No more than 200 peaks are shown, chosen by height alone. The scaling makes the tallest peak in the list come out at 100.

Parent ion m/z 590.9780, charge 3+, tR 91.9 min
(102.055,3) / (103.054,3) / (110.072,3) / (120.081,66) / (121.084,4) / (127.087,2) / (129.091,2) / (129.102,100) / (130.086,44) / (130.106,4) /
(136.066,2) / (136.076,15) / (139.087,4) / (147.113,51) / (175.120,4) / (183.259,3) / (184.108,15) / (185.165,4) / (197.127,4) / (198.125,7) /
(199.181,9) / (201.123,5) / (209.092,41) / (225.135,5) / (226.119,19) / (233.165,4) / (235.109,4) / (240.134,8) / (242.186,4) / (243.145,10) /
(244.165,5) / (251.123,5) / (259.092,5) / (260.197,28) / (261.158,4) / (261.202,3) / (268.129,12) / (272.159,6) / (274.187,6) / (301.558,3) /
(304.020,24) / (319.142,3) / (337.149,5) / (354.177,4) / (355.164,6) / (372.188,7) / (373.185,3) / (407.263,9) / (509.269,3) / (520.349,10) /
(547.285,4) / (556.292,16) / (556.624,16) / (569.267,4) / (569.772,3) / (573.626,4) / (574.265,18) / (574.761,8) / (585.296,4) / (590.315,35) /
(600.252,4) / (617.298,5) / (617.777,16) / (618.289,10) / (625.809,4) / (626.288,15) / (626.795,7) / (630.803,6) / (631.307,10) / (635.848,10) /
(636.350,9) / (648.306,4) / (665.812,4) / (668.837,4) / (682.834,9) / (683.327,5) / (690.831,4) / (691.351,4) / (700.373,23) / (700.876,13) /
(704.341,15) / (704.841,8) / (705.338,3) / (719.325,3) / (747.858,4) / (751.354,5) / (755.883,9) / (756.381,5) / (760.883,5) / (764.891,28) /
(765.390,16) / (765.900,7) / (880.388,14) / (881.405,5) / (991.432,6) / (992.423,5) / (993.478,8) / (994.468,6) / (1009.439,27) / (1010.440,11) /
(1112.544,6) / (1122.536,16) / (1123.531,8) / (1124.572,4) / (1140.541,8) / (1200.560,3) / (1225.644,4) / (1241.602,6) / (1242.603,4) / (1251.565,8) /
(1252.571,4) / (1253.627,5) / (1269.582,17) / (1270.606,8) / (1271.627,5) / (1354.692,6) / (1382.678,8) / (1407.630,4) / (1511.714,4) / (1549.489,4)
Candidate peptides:
- NKEEFANRFDIFLK - secure
Chemical formula: C82H123N21O23 | Calculated monoisotopic mass: 1769.9101 Da | Precursor error: +1.2 ppm | Share of listed intensity explained: 48% | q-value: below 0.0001 | Precursor neutral mass: 1769.912 Da | Residues the ladder does not order: N1-K2, N7-D10
Peak assignments: y1 147.11, y2 260.20, y3 407.26, y4 520.35, y10++ 635.85, y11++ 700.37, y12++ 764.89, b2 243.15, b3 372.19, b4++ 251.12, b5 648.31, b6 719.33, b10 1251.57, b10++ 626.29, b11++ 682.83, b12 1511.71, y1-H2O 129.10, y1-NH3 130.09, y2-H2O 242.19, y12-H2O++ 755.88, b2-H2O 225.14, b2-NH3 226.12, b3-H2O 354.18, b3-NH3 355.16, b10-H2O++ 617.30, b10-NH3++ 617.78, b12-NH3++ 747.86, precursor-NH3+++ 585.30, imm(E) 102.06, imm(F) 120.08, imm(F) 13C 121.08, y1-H2O 13C 130.11, y2 13C 261.20, b10++ 13C 626.80, y10++ 13C 636.35, y11++ 13C 700.88, y12-H2O++ 13C 756.38, y12++ 13C 765.39, b10 13C 1252.57

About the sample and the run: The sample analysed here came from Helicobacter cinaedi CCUG 18818 = ATCC BAA-847. Recorded for this sample: strain: ATCC BAA-847. For digestion, trypsin was used. Acquisition was done on Q Exactive HF.